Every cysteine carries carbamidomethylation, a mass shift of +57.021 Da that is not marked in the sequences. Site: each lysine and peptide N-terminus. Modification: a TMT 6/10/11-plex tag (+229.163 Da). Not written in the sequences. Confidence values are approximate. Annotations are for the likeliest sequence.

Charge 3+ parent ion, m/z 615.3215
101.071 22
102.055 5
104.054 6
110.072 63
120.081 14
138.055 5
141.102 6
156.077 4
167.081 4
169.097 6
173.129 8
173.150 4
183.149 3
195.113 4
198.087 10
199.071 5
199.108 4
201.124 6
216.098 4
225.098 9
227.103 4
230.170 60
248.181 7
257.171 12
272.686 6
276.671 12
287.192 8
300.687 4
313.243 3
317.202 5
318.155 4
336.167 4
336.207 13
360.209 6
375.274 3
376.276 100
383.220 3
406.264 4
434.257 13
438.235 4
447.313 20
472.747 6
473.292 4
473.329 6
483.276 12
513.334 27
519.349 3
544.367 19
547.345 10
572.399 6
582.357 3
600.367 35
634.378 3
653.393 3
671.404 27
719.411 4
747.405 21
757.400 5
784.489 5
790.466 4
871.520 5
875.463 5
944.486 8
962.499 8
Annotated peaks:
376.276  y1 +K
513.334  y2 +H
257.171  y2(2+)
600.367  y3 +S
300.687  y3(2+)
671.404  y4 +A
336.207  y4(2+)
784.489  y5 +L
871.520  y6 +S
287.192  b1 +G
434.257  b2 +F
547.345  b3 +L
582.357  y3-18
653.393  y4-18
747.405  b5-98
875.463  b6-98
962.499  b7-98
406.264  a2
519.349  a3
173.129  internal SL-28
198.087  internal QS-18
201.124  internal SL
216.098  internal QS
225.098  internal SH
101.071  Q immonium
104.054  M immonium
110.072  H immonium
120.081  F immonium
230.170  intact tag
Matches:
1) GFLS(+79.97)MQSLASHK [95%]
2) GFLSMQS(+79.97)LASHK [5%]
Mods: phosphorylation on S4; Elemental formula: C73[13C]8H133N18[15N]2O24PS; Mass error: -2.3 ppm; Intensity explained: 71%; Protein match: NEDD4-binding protein 3 (N4BP3, O15049); Location: 127-138; Organism: Homo sapiens; Residues whose order the peaks leave open: S4-Q6

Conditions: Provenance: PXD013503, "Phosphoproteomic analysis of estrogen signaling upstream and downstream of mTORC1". Sample species: Homo sapiens. Tandem mass spectra were obtained on Q Exactive.